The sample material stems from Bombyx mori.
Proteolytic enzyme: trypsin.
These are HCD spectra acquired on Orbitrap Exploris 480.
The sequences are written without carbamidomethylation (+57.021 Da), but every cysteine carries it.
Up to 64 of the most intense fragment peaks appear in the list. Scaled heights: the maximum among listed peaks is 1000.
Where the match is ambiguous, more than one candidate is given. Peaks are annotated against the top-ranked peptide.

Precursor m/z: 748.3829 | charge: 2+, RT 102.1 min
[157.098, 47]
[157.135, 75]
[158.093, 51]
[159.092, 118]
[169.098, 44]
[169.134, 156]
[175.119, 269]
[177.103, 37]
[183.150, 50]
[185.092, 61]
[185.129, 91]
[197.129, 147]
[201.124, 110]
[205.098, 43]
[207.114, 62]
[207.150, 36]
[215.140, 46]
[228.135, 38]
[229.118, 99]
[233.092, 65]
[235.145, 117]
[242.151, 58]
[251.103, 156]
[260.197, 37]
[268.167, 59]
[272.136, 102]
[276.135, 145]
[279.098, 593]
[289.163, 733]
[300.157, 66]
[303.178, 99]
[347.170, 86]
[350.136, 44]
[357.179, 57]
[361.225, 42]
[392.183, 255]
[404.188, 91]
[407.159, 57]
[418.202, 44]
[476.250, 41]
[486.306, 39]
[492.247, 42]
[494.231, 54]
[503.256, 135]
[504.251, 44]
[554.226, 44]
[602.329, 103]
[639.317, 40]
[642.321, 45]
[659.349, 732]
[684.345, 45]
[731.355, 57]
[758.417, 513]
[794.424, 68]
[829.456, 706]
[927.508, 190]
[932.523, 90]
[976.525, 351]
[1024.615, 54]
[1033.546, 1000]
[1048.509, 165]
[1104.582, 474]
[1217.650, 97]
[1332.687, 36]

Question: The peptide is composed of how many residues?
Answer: Residue count: 14.

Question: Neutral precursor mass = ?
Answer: The m/z less the proton mass (1.00728), all multiplied by 2, is 1494.751 Da.

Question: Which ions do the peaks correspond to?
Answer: internal-VG = 157.10; internal-LA-CO = 157.14; y1-NH3 = 158.09; y1 = 175.12; internal-GF-CO = 177.10; internal-LA = 185.13; internal-DL-CO = 201.12; internal-GF = 205.10; internal-AVG = 228.14; internal-DL = 229.12; internal-LAG = 242.15; a2 = 251.10; y2-NH3 = 272.14; internal-AGF = 276.14; b2 = 279.10; y2 = 289.16; internal-DLA = 300.16; internal-AGFA = 347.17; internal-DLAG = 357.18; b3 = 392.18; y3 = 404.19; y4 = 503.26; y5 = 602.33; y6-NH3 = 642.32; y6 = 659.35; y7 = 758.42; y8 = 829.46; y9 = 976.53; y10 = 1033.55; y11 = 1104.58; y13 = 1332.69

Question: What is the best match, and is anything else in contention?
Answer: YDLAGFAVGVVDNR (confidence 99%)

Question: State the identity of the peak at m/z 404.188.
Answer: The identity of the m/z 404.188 peak is y3: the last 3 residues (DNR), charge 1+.

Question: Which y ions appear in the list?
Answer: y1, y2, y3, y4, y5, y6, y7, y8, y9, y10, y11 and y13.

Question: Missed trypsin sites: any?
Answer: No missed cleavages.

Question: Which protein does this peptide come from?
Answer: Trifunctional purine biosynthetic protein adenosine-3 (A0A8R1WJ54), residues 585 to 598.